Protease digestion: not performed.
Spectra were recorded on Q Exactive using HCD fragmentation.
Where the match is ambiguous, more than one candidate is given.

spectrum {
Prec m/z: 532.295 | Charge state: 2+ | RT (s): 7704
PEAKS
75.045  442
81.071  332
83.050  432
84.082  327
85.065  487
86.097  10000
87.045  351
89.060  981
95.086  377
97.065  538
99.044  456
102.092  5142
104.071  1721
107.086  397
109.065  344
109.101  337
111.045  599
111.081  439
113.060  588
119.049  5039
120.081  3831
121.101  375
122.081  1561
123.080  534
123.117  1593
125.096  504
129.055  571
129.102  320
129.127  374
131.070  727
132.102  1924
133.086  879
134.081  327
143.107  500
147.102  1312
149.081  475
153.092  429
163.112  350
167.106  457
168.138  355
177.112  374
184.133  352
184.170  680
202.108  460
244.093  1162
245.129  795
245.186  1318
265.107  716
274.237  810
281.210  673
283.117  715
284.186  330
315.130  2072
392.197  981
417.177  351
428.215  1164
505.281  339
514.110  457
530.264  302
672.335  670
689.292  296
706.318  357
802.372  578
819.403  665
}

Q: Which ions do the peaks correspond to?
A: 132.10 -> y1, 245.19 -> y2, 244.09 -> b2, 315.13 -> b3, 428.22 -> b4, 672.34 -> b6, 819.40 -> b7, 802.37 -> b7-NH3, 392.20 -> internal PFF, 505.28 -> internal LPFF, 86.10 -> imm. L/I, 120.08 -> imm. F

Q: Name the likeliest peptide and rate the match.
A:
  NEALPFFLL: 99%